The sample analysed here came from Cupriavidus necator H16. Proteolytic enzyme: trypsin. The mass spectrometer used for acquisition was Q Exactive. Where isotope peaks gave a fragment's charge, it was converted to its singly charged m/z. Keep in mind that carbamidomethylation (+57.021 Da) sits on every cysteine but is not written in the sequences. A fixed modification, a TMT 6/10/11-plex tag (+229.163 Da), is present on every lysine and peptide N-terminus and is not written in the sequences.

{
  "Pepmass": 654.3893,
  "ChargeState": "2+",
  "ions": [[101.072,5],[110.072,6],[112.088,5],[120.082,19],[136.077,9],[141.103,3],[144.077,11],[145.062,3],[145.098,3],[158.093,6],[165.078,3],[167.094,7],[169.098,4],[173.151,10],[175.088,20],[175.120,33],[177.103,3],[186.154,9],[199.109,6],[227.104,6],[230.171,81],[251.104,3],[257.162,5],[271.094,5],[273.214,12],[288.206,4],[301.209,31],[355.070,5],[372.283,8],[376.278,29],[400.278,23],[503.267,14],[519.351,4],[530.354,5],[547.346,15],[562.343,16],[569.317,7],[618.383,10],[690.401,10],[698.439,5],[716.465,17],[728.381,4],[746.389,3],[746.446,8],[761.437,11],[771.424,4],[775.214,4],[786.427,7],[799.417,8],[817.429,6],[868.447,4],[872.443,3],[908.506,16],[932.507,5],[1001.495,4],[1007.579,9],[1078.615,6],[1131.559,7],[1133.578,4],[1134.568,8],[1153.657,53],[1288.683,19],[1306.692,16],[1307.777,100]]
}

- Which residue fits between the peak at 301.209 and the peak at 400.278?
  The gap amounts to 99.069; the matching residue is valine (V) at residue mass 99.068.

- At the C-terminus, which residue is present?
  Lysine, symbol K.

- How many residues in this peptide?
  8 amino acid residues.

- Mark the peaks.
  101.07  Q immonium
120.08  F immonium
230.17  cleaved tag
273.21  a1
301.21  b1
372.28  a2
376.28  y1
400.28  b2
519.35  a3
547.35  b3
562.34  y3
618.38  b4
690.40  y4
746.45  b5
761.44  y5
908.51  y6
932.51  b7
1007.58  y7
1307.78  p

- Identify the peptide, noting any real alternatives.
  AVFAQGEK
Confidence: 0.99
Other contenders: n/a

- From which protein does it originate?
  Large ribosomal subunit protein uL1 (rplA, Q0K603), residues 76 to 83.

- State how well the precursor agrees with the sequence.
  That is an error of -0.8 ppm, since the calculated m/z is 654.3898.